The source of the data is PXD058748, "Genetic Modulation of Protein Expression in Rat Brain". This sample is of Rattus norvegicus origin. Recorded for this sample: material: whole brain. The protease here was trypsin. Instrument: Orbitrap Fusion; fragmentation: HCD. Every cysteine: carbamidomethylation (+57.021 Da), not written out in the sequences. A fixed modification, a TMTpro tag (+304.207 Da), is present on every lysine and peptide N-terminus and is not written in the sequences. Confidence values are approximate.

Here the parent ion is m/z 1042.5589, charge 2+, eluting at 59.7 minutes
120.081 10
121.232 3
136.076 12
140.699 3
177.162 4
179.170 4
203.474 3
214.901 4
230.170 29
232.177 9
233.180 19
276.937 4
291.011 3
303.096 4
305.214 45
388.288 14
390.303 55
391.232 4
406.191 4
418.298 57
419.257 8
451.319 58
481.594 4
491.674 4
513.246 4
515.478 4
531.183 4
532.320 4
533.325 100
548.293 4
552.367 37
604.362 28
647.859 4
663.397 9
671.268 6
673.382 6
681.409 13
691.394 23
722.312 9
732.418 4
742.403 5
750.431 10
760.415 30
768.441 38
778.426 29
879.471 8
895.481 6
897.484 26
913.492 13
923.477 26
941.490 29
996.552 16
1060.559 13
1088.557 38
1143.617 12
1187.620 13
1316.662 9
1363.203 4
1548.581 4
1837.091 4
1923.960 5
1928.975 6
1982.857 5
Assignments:
- imm F, 120.081
- imm Y, 136.076
- tag ion, 305.214
- a1, 390.303
- b1, 418.298
- y1, 451.319
- b2, 533.325
- y2, 552.367
- b3, 604.362
- y3-H2O, 663.397
- b4-H2O, 673.382
- y3, 681.409
- b4, 691.394
- y4-H2O, 750.431
- b5-H2O, 760.415
- y4, 768.441
- b5, 778.426
- y5-H2O, 879.471
- y5, 897.484
- a6, 913.492
- b6-H2O, 923.477
- b6, 941.490
- y6, 996.552
- a7, 1060.559
- b7, 1088.557
- y7, 1143.617
- b8, 1187.620
- b9, 1316.662
Call: IDASSYFVESETK (0.99)
Calculated monoisotopic mass: 2083.0970 Da
Matched intensity: 79%
Cleavages seen: 12 of 12
From protein: HECT-type E3 ubiquitin transferase (Hecw1, A6K9C4)
Location: 146-158
Taxon: Rattus norvegicus
Measured neutral mass: 2083.103 Da
Order not fixed by the main ion series: none